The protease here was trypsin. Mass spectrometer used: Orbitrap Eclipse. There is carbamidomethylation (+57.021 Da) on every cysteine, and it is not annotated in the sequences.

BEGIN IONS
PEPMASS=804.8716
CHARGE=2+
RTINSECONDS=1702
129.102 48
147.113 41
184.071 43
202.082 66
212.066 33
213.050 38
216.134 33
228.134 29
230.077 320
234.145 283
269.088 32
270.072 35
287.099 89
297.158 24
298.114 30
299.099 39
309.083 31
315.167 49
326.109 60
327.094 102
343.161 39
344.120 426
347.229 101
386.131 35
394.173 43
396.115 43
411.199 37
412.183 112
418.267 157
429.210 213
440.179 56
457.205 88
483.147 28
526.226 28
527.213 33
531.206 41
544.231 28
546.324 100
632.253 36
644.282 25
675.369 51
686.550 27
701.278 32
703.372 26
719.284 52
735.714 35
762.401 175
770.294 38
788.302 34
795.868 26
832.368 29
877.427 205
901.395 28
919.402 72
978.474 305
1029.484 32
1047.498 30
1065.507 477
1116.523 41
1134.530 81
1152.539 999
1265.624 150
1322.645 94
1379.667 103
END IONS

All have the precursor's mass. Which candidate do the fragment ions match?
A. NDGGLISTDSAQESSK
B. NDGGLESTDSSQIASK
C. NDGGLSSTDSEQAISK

Select C (NDGGLSSTDSEQAISK).

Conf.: very high, 99%
Assigned peaks: y1 at 147.113; y2 at 234.145; y3 at 347.229; y4 at 418.267; y5 at 546.324; y6 at 675.369; y7 at 762.401; y8 at 877.427; y9 at 978.474; y10 at 1065.507; y11 at 1152.539; y12 at 1265.624; y13 at 1322.645; y14 at 1379.667; b2 at 230.077; b3 at 287.099; b4 at 344.120; b5 at 457.205; b6 at 544.231; y1-18 at 129.102; y2-18 at 216.134; y10-18 at 1047.498; y11-18 at 1134.530; b2-18 at 212.066; b2-17 at 213.050; b3-18 at 269.088; b3-17 at 270.072; b4-18 at 326.109; b4-17 at 327.094; b5-17 at 440.179; b6-18 at 526.226; b6-17 at 527.213; a2 at 202.082; a5 at 429.210; prec-18^2 at 795.868; GGL internal at 228.134; GGLS internal at 315.167; DGGL internal at 343.161